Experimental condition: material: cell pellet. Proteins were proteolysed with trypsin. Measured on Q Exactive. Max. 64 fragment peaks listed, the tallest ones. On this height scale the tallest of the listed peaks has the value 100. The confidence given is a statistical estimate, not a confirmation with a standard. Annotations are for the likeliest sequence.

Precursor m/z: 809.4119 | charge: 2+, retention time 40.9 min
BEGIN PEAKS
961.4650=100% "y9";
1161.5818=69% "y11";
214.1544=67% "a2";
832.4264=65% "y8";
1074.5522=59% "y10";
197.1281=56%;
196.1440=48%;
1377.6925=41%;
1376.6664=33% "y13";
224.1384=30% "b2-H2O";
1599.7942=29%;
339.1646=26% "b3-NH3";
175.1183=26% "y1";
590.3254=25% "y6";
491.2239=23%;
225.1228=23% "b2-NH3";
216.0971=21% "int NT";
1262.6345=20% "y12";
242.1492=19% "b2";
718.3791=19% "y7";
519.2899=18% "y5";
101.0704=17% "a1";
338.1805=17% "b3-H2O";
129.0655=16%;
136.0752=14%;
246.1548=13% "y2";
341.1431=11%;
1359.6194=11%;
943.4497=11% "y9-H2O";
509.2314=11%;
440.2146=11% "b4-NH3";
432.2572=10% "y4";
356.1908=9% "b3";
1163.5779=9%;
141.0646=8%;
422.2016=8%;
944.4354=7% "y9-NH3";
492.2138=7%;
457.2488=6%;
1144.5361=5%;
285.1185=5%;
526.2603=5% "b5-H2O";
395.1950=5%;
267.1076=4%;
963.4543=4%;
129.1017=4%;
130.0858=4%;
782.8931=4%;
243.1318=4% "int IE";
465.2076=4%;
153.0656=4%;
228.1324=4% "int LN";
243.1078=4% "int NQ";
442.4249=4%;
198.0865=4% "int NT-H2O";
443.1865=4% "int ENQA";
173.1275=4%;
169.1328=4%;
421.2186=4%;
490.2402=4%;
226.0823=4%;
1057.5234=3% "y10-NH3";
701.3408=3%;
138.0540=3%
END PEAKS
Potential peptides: {"QLNTSIENQASSVAR": 0.99}
Error: -1.6 ppm
Intensity explained: 67%
Backbone bonds with an ion: 12 of 14
Source protein: Methyl-accepting chemotaxis protein (HMPREF9195_00703, A0AA87TFD2)
Residues: 428-442
Measured neutral mass: 1616.809 Da
Residues the ladder does not order: Q1-L2, S12-V13